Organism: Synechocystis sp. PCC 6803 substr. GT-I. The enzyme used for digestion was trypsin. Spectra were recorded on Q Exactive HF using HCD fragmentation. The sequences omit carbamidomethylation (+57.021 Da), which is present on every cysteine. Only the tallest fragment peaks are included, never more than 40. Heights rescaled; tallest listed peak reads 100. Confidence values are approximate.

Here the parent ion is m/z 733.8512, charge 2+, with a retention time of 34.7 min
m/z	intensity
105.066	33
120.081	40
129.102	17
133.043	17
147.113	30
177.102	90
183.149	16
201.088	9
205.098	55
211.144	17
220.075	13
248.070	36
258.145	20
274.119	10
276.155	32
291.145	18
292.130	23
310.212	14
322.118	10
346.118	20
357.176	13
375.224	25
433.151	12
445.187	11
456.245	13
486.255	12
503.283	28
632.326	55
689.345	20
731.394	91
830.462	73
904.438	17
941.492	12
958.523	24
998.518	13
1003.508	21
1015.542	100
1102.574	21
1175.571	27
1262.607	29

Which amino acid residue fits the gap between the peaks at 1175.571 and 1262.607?
Measured gap 87.036 versus residue mass 87.032: a match to serine (S).

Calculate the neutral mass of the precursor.
1465.688 Da, which is the difference m/z − 1.00728 multiplied by 2.

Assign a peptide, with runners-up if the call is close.
GFSCGQVVEQVEK (0.99)

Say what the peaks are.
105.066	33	unknown
120.081	40	immonium F
129.102	17	y1-H2O
133.043	17	immonium C(cam)
147.113	30	y1
177.102	90	a2
183.149	16	unknown
201.088	9	unknown
205.098	55	b2
211.144	17	unknown
220.075	13	SC-CO internal
248.070	36	SC internal
258.145	20	y2-H2O
274.119	10	b3-H2O
276.155	32	y2
291.145	18	unknown
292.130	23	b3
310.212	14	unknown
322.118	10	unknown
346.118	20	CGQ internal
357.176	13	VEQ internal
375.224	25	y3
433.151	12	SCGQ internal
445.187	11	CGQV internal
456.245	13	QVVE internal
486.255	12	y4-NH3
503.283	28	y4
632.326	55	y5
689.345	20	unknown
731.394	91	y6
830.462	73	y7
904.438	17	unknown
941.492	12	y8-NH3
958.523	24	y8
998.518	13	y9-NH3
1003.508	21	unknown
1015.542	100	y9
1102.574	21	unknown
1175.571	27	y10
1262.607	29	y11

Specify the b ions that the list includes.
b2 and b3.